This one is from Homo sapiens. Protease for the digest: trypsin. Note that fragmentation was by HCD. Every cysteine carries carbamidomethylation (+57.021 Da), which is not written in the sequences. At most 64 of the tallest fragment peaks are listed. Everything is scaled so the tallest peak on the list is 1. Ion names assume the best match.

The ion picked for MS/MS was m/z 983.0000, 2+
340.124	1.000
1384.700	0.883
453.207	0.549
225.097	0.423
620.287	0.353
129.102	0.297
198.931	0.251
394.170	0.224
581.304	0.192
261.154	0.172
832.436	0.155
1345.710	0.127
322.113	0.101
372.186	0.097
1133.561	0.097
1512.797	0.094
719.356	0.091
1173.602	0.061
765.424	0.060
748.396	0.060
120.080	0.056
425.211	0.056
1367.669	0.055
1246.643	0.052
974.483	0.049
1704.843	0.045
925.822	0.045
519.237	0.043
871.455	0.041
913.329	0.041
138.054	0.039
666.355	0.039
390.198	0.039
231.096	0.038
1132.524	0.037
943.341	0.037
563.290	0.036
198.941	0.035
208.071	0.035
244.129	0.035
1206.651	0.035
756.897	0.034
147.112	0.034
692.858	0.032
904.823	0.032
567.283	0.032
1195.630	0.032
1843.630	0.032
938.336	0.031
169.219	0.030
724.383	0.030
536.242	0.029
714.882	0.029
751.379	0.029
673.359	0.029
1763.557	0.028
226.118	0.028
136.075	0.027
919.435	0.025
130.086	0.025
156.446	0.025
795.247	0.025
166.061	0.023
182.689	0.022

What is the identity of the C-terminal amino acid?
Lysine (K)

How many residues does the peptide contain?
Peptide length = 18 residues.

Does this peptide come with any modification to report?
The answer is no.

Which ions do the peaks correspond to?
[(129.102, "y1-H2O"), (130.086, "y1-NH3"), (147.112, "y1"), (225.097, "b2"), (231.096, "internal TE"), (244.129, "y2-NH3"), (261.154, "y2"), (322.113, "b3-H2O"), (340.124, "b3"), (372.186, "y3-H2O"), (390.198, "y3"), (425.211, "a4"), (453.207, "b4"), (519.237, "y4"), (563.290, "b5-H2O"), (567.283, "b11^2"), (581.304, "b5"), (620.287, "y5"), (673.359, "b13^2"), (692.858, "y13^2"), (714.882, "b14-H2O^2"), (719.356, "y6"), (748.396, "y14-NH3^2"), (756.897, "y14^2"), (832.436, "y7"), (974.483, "precursor-NH3^2"), (1133.561, "b11"), (1173.602, "y11"), (1246.643, "b12"), (1345.710, "b13"), (1367.669, "y13-NH3"), (1384.700, "y13"), (1512.797, "y14"), (1704.843, "b16")]

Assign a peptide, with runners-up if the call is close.
SHDLKPNGGNILVTEENK
Reliability: very strong, 99%

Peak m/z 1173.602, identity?
The peak at m/z 1173.602 belongs to y11, i.e. the last 11 residues (GGNILVTEENK), charge 1+.

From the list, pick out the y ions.
y1, y2, y3, y4, y5, y6, y7, y11, y13 and y14.